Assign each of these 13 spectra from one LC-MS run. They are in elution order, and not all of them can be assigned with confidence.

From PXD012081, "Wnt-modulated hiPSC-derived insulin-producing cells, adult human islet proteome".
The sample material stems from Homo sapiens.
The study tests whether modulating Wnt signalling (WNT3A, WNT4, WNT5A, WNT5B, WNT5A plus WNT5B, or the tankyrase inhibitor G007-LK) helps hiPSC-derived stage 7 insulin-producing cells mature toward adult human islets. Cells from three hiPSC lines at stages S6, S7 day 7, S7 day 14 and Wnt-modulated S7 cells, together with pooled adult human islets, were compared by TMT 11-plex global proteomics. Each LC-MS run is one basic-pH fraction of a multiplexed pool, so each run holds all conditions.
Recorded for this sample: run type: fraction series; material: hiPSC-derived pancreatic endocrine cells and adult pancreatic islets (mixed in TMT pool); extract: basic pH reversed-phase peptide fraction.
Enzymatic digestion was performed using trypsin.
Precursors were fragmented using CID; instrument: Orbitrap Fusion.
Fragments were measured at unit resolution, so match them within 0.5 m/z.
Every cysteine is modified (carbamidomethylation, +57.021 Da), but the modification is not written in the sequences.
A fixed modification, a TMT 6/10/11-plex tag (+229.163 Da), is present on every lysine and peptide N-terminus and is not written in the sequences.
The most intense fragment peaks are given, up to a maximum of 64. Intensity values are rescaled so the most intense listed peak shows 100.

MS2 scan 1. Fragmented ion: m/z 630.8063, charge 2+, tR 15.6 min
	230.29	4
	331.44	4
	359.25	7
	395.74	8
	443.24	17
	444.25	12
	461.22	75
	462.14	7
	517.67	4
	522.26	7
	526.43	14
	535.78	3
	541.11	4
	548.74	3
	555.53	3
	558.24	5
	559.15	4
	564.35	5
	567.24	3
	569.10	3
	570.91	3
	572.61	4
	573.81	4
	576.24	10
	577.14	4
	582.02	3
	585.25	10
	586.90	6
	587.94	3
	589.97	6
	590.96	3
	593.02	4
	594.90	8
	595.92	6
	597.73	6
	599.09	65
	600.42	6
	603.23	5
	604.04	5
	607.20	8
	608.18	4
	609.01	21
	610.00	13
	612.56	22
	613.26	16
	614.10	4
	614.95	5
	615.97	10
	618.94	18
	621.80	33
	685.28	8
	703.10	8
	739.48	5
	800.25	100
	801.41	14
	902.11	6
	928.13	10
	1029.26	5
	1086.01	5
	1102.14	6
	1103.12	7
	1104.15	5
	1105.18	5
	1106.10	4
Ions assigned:
- 461.22: y4
- 576.24: y5 +N(+0.98)
- 359.25: b1 +E
- 522.26: b2 +Y
- 685.28: b3 +Y
- 800.25: b4 +N(+0.98)
- 443.24: y4-H2O
- 558.24: y5-H2O
- 621.80: precursor-H2O^2
- 462.14: y4+i
- 577.14: y5+i
- 801.41: b4+i
Match: EYYN(+0.98)QTGR
How sure: near certain, 99%
Calculated monoisotopic mass: 1259.5985 Da; Share of listed intensity explained: 41%; Observed mass: 1259.598 Da

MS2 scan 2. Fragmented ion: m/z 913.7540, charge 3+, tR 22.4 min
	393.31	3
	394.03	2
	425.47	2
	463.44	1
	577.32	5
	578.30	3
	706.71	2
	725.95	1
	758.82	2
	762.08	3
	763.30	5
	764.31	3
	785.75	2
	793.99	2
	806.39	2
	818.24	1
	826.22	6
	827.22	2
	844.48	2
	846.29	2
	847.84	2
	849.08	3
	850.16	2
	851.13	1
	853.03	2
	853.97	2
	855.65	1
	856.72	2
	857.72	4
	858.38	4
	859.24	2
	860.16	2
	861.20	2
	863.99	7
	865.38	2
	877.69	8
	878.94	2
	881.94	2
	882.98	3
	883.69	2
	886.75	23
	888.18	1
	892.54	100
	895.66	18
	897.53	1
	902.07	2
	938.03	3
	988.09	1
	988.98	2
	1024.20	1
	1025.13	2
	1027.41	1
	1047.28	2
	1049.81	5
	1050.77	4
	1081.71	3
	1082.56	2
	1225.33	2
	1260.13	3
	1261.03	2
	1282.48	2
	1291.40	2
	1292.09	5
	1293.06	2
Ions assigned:
- 763.30: y6
- 865.38: y15^2
- 857.72: b11^2
- 938.03: b12^2 +C
- 846.29: y7-H2O
- 764.31: y6+i
Match: M(+15.99)KDCSNGCSAECTGEGGSK selected as M+1
How sure: likely, 70%
Lower-ranked matches: M(+15.99)KDCSN(+0.98)GCSAECTGEGGSK - long shot, 5%; none of these - long shot, 25%
Observed mass: 2738.240 Da (M+1 peak)

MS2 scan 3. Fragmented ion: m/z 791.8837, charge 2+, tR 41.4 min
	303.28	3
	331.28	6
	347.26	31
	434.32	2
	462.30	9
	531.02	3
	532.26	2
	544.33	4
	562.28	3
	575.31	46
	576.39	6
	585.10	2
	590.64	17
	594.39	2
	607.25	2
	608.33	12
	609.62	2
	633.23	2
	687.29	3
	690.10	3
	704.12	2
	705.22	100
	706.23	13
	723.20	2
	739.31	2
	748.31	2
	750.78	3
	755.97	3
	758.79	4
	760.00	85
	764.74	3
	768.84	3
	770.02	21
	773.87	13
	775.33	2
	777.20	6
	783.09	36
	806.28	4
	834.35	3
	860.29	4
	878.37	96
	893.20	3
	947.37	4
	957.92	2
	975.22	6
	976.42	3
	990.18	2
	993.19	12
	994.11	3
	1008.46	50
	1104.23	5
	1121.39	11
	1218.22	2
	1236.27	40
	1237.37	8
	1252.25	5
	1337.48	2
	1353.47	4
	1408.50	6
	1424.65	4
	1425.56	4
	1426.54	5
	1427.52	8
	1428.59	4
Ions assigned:
- 347.26: y3 +TAR
- 575.31: y5 +LD
- 777.20: y7 +SD
- 878.37: y8 +T
- 993.19: y9 +N(+0.98)
- 331.28: b1 +T
- 705.22: b4 +MQN(+0.98)
- 806.28: b5 +T
- 893.20: b6 +S
- 1008.46: b7 +D
- 1236.27: b9 +LD
- 1337.48: b10 +T
- 1408.50: b11 +A
- 860.29: y8-H2O
- 975.22: y9-H2O
- 687.29: b4-H2O
- 303.28: a1
- 434.32: a2
- 562.28: a3
- 462.30: y4 or b2
- 1121.39: y10 or b8
- 783.09: precursor-H2O^2
- 576.39: y5+i
- 706.23: b4+i
- 994.11: y9+i
- 1237.37: b9+i
Match: TMQN(+0.98)TSDLDTAR
How sure: near certain, 99%
Calculated monoisotopic mass: 1581.7507 Da; Share of listed intensity explained: 67%; Observed mass: 1581.753 Da

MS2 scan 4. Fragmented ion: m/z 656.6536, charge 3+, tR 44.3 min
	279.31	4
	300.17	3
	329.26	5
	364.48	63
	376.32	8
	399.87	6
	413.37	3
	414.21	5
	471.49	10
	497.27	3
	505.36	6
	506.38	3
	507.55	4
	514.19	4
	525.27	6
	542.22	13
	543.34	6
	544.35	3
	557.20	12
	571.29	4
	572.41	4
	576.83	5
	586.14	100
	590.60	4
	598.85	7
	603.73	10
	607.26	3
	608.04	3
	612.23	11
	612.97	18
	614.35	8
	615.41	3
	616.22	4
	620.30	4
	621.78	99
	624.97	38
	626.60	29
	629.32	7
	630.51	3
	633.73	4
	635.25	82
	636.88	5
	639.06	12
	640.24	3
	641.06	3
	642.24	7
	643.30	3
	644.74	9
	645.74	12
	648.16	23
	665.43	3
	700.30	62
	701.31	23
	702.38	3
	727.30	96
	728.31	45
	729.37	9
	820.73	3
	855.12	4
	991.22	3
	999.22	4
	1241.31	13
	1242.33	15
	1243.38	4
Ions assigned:
- 329.26: y3 +GPR
- 557.20: y5 +PM
- 614.35: y6 +G
- 727.30: y7 +P(+15.99)
- 364.48: y7^2
- 635.25: y13^2
- 700.30: b5
- 586.14: b10^2
- 621.78: b11^2 +A
- 612.23: b11-H2O^2
- 615.41: y6+i
- 701.31: b5+i
- 728.31: y7+i
Match: GENGLP(+15.99)GENGAP(+15.99)GPMGPR
How sure: long shot, 30%
Lower-ranked matches: GENGLP(+15.99)GENGAPGPM(+15.99)GPR - long shot, 5%; none of these - likely, 65%
Observed mass: 1966.939 Da

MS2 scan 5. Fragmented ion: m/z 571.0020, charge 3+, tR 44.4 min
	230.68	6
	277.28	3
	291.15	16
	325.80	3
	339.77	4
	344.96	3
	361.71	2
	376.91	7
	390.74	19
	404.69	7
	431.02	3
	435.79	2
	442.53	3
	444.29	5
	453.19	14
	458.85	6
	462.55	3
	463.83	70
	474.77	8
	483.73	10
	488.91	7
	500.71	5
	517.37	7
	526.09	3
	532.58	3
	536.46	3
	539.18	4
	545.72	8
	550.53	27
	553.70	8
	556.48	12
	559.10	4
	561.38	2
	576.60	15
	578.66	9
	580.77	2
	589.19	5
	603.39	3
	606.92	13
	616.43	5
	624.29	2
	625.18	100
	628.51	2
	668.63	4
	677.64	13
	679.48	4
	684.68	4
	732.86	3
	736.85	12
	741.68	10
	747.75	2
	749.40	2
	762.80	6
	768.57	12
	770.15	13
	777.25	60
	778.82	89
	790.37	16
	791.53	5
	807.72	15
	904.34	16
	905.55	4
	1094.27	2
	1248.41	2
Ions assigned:
- 578.66: y3 +N(+0.98)SK
- 679.48: y4 +T
- 736.85: y5 +G
- 684.68: y11^2
- 625.18: b10^2
- 668.63: b11^2 +S
- 677.64: b4-NH3
- 453.19: y7^2 or b6^2
- 807.72: b5 or y6
Match: NRPPLPAGTN(+0.98)SK
How sure: likely, 70%
Lower-ranked matches: N(+0.98)RPPLPAGTNSK - long shot, 10%; none of these - long shot, 20%
Observed mass: 1709.984 Da

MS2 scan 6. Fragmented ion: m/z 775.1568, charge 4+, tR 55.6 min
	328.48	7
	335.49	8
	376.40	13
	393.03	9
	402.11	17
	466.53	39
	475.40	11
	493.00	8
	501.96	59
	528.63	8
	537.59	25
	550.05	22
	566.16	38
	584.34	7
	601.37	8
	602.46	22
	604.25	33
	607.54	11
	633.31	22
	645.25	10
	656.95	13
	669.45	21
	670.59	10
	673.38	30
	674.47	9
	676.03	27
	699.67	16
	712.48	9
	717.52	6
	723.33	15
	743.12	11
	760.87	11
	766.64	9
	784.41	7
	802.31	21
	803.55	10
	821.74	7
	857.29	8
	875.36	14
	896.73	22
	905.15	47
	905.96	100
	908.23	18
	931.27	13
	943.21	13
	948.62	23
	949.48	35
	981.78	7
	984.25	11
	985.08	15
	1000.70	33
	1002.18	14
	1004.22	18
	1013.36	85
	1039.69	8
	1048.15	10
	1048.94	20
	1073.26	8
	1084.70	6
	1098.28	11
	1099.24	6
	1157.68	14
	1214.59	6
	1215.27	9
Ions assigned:
- 376.40: y1 +K
- 475.40: y2 +V
- 669.45: y4 +GH
- 335.49: y4^2
- 550.05: y8^2
- 905.15: y13^2
- 948.62: y14^2 +S
- 984.25: y15^2 +A
- 1048.15: y17^2 +AG
- 402.11: b2 +GD
- 602.46: b4 +VT
- 673.38: b5 +A
- 802.31: b6 +E
- 931.27: b7 +E
- 466.53: b7^2
- 501.96: b8^2 +A
- 601.37: b11^2 +AGA
- 943.21: b16^2
- 1214.59: b21^2
- 584.34: b4-H2O
- 645.25: b12^2 or a5
- 670.59: y4+i
- 674.47: b5+i
Match: GDVTAEEAAGASPAKANGQEN(+0.98)GHVK selected as M+1
How sure: likely, 75%
Lower-ranked matches: GDVTAEEAAGASPAKAN(+0.98)GQENGHVK selected as M+1 - long shot, 10%; none of these - long shot, 15%
Observed mass: 3096.598 Da (M+1 peak)

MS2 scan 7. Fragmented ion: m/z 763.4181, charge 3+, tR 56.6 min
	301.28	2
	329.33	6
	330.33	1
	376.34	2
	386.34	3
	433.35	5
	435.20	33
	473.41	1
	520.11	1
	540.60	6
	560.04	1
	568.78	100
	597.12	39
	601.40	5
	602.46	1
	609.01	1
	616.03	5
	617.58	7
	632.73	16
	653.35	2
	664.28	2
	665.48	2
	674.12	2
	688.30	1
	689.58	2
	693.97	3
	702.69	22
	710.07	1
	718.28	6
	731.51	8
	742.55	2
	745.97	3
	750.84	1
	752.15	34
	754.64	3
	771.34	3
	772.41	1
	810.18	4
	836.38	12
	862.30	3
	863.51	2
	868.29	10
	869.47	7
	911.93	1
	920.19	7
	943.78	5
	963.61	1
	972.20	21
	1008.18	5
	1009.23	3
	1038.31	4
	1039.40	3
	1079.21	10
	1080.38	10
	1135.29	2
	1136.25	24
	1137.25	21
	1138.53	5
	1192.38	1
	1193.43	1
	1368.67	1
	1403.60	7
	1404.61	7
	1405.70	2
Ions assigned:
- 376.34: y1 +K
- 433.35: y2 +G
- 601.40: y4 +PA
- 771.34: y6 +P(+15.99)G
- 386.34: y6^2
- 868.29: y7 +P
- 435.20: y7^2
- 1038.31: y9 +P(+15.99)G
- 568.78: y10^2 +P
- 597.12: y11^2 +G
- 752.15: b6
- 602.46: y4+i
- 772.41: y6+i
- 869.47: y7+i
- 1039.40: y9+i
Match: TGPP(+15.99)GPSGISGPP(+15.99)GPP(+15.99)GPAGK
How sure: long shot, 30%
Lower-ranked matches: TGPPGPSGISGP(+15.99)P(+15.99)GPP(+15.99)GPAGK - long shot, 10%; TGPPGPSGISGPP(+15.99)GP(+15.99)P(+15.99)GPAGK - long shot, 5%; none of these - toss-up, 55%
Observed mass: 2287.232 Da

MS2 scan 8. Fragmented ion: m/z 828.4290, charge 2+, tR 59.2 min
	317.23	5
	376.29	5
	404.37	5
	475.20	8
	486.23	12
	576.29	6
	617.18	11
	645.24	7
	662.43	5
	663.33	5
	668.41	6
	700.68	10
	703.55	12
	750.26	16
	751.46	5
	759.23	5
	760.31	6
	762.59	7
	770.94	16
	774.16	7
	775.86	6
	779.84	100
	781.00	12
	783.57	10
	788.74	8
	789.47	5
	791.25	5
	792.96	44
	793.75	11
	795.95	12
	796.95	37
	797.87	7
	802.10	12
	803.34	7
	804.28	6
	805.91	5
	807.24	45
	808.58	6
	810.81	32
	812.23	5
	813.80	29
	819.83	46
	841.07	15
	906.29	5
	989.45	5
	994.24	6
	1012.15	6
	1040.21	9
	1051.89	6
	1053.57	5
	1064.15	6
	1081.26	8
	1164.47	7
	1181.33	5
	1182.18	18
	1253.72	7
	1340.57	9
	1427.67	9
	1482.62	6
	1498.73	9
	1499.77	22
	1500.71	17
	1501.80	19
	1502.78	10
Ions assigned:
- 317.23: b1 +S
- 404.37: b2 +S
- 576.29: b4 +AT
- 663.33: b5 +S
- 750.26: b6 +S
- 376.29: a2
- 819.83: precursor-H2O^2
- 751.46: b6+i
Match: SSATSSFGGLGGGSVR
How sure: likely, 70%
Lower-ranked matches: none of these - long shot, 30%
Observed mass: 1654.843 Da

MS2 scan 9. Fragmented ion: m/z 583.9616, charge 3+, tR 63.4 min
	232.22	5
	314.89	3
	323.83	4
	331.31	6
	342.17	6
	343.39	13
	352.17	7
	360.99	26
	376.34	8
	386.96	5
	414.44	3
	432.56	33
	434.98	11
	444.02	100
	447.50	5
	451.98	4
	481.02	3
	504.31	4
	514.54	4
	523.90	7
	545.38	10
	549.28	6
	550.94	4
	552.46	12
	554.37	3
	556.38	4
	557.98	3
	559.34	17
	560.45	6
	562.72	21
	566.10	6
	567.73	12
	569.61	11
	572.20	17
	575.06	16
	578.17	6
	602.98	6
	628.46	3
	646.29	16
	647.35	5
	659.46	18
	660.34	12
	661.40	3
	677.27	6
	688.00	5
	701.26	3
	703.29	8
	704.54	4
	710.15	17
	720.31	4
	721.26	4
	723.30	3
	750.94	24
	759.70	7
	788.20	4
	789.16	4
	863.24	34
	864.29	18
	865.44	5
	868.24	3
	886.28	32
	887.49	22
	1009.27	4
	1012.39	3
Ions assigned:
- 232.22: y2 +GR
- 886.28: y8
- 444.02: y8^2
- 523.90: y9^2 +C
- 552.46: y10^2 +G
- 559.34: b3 +TEV
- 646.29: b4 +S
- 703.29: b5 +G
- 863.24: b6 +C
- 659.46: b10^2
- 545.38: y5 or b8^2
- 710.15: y13^2 or b11^2
- 560.45: b3+i
- 647.35: b4+i
- 864.29: b6+i
Match: TEVSGCPEDLTVGR selected as M+1
How sure: near certain, 99%
Calculated monoisotopic mass: 1747.8614 Da; Share of listed intensity explained: 44%; Observed mass: 1748.863 Da (M+1 peak)

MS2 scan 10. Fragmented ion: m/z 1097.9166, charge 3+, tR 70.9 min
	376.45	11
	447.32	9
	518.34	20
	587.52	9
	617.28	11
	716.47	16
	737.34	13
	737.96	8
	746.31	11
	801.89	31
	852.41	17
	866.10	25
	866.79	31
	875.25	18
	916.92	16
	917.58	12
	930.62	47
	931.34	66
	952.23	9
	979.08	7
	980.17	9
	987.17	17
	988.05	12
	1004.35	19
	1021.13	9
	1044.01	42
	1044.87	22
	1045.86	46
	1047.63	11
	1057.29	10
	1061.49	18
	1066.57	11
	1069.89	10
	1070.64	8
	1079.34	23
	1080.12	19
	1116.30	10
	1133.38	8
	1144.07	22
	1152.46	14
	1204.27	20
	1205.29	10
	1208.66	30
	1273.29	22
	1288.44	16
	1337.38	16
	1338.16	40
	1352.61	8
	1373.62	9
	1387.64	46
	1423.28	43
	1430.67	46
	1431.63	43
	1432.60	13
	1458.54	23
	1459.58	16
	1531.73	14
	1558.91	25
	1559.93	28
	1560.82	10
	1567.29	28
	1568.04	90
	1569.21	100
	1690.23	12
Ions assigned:
- 376.45: y1 +K
- 447.32: y2 +A
- 518.34: y3 +A
- 617.28: y4 +V
- 746.31: y5 +E
- 875.25: y6 +E
- 1004.35: y7 +E
- 1133.38: y8 +E
- 1430.67: y11 +PEA
- 1559.93: y12 +E
- 1152.46: y16^2
- 1288.44: y19^2 +AAE
- 1352.61: y20^2 +E
- 587.52: b1 +K
- 716.47: b2 +E
- 737.34: b7^2
- 801.89: b8^2 +E
- 866.79: b9^2 +E
- 931.34: b10^2 +E
- 979.08: b11^2 +P
- 1044.01: b12^2 +E
- 1273.29: b16^2
- 1338.16: b17^2 +E
- 1387.64: b18^2 +V
- 1458.54: b20^2 +AA
- 1431.63: y11+i
- 1560.82: y12+i
Match: KEAAEEKEEEPEAEEEEVAAK selected as M+1
How sure: near certain, 99%
Calculated monoisotopic mass: 3289.7225 Da; Share of listed intensity explained: 43%; Observed mass: 3290.728 Da (M+1 peak)

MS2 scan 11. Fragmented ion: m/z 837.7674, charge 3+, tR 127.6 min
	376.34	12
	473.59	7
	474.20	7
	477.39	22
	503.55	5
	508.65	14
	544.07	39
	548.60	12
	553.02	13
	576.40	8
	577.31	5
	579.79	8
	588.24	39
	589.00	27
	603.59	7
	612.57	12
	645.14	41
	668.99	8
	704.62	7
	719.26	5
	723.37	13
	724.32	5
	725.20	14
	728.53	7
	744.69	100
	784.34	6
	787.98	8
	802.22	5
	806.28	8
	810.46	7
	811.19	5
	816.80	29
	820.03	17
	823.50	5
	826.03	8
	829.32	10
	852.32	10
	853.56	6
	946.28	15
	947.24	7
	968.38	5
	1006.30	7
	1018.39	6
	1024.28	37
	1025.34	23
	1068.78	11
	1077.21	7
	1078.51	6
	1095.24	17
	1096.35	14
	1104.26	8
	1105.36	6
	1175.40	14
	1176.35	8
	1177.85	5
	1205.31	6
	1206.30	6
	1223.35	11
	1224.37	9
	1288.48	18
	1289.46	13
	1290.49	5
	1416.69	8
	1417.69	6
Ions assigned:
- 376.34: y1 +K
- 477.39: y2 +T
- 576.40: y3 +V
- 723.37: y4 +M(+15.99)
- 852.32: y5 +E
- 1024.28: y7 +N(+0.98)G
- 1095.24: y8 +A
- 1223.35: y9 +Q
- 612.57: y9^2
- 668.99: y10^2 +I
- 719.26: b4
- 946.28: b6 +NI
- 1104.26: b8 +SA
- 1175.40: b9 +A
- 588.24: b9^2
- 1288.48: b10 +I
- 645.14: b10^2
- 1416.69: b11 +Q
- 744.69: b12^2 +A
- 968.38: b16^2
- 1068.78: b18^2 +VT
- 1006.30: y7-H2O
- 724.32: y4+i
- 947.24: b6+i
- 1025.34: y7+i
- 1096.35: y8+i
- 1105.36: b8+i
- 1176.35: b9+i
- 1224.37: y9+i
- 1289.46: b10+i
- 1417.69: b11+i
Match: CLSENISAAIQAN(+0.98)GEM(+15.99)VTK
How sure: very likely, 95%
Calculated monoisotopic mass: 2510.2762 Da; Share of listed intensity explained: 61%; Observed mass: 2510.280 Da

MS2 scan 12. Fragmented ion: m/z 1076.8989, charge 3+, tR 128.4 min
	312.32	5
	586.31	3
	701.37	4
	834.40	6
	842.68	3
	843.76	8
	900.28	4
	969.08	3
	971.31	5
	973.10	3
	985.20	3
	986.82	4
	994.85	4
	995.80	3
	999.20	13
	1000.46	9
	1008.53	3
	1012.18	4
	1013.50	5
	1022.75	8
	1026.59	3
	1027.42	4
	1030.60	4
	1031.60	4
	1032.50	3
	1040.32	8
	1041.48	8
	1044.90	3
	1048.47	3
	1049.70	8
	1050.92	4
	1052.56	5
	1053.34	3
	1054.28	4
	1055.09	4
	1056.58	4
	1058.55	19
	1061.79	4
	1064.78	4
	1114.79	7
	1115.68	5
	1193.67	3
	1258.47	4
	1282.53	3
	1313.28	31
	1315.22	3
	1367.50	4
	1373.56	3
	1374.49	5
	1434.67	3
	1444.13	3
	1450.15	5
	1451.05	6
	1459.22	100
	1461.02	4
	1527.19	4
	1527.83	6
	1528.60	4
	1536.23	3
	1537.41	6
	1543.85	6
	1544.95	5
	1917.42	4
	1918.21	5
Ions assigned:
- 312.32: y2 +HR
- 900.28: y16^2
- 1022.75: y18^2 +VF
- 586.31: b3 +LNE
- 1543.85: b12
- 1315.22: b22^2
- 1459.22: b25^2 +TAD
- 1544.95: b12+i
Match: LNEQEGVPSVFNPPPSRPLQVNTADHR selected as M+1
How sure: very likely, 90%
Calculated monoisotopic mass: 3226.6686 Da; Share of listed intensity explained: 31%; Observed mass: 3227.675 Da (M+1 peak)

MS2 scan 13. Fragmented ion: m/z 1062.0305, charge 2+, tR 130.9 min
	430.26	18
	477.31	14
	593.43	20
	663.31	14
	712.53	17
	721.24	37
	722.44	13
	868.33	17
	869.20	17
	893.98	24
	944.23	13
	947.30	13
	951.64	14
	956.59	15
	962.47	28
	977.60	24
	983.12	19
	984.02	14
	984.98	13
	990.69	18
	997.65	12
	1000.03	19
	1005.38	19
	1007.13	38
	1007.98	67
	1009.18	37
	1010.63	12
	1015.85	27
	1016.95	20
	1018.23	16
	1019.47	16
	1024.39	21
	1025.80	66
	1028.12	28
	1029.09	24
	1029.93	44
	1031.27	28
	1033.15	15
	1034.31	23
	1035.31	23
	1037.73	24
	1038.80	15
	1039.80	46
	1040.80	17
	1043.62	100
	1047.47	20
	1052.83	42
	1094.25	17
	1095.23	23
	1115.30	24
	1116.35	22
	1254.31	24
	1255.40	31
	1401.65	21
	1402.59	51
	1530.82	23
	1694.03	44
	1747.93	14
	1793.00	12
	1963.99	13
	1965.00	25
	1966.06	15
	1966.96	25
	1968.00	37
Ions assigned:
- 477.31: y2 +TK
- 663.31: y3 +W
- 1007.13: y6 +PSC
- 1094.25: y7 +S
- 1254.31: y8 +C
- 1401.65: y9 +F
- 430.26: b2 +TV
- 721.24: b4 +YQ
- 868.33: b5 +F
- 1028.12: b6 +C
- 1115.30: b7 +S
- 722.44: b4+i
Match: TVYQFCSPSCWTK selected as M+1
How sure: near certain, 98%
Calculated monoisotopic mass: 2121.0429 Da; Share of listed intensity explained: 17%; Observed mass: 2122.046 Da (M+1 peak)